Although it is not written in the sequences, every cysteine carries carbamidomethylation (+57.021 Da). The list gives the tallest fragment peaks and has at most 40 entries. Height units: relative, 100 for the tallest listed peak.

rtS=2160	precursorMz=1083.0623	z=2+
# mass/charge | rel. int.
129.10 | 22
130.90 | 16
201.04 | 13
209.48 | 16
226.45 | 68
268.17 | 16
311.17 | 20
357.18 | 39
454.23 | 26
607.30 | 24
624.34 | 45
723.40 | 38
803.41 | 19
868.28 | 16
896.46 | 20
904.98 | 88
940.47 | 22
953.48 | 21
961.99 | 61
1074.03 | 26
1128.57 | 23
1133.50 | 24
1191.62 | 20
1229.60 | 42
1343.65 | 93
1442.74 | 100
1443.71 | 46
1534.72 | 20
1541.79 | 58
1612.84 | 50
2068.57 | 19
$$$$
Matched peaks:
803.41 y8
940.47 y9
1128.57 y11
1229.60 y12
1343.65 y13
1442.74 y14
1541.79 y15
1612.84 y16
904.98 y18^2
961.99 y19^2
357.18 b3
454.23 b4
624.34 b6
723.40 b7
953.48 b19^2
129.10 y1-H2O
896.46 y18-NH3^2
607.30 b6-NH3
268.17 int(PVA)
311.17 int(NPV)
Interpretation: IENPVAVVNTTSHSEAANALK
Est. probability: 0.99
Modifications: none
Precursor error: -1.1 ppm
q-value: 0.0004

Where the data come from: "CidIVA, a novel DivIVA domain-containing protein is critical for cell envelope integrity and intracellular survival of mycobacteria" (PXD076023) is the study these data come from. The sample: organism: Mycobacterium smegmatis; material: cell lysate immunoprecipitate; treatment: anti-FLAG pull-down; time: 12 h growth. Protein digestion was performed with trypsin. Fragmentation was carried out by HCD, with orbitrap as the instrument.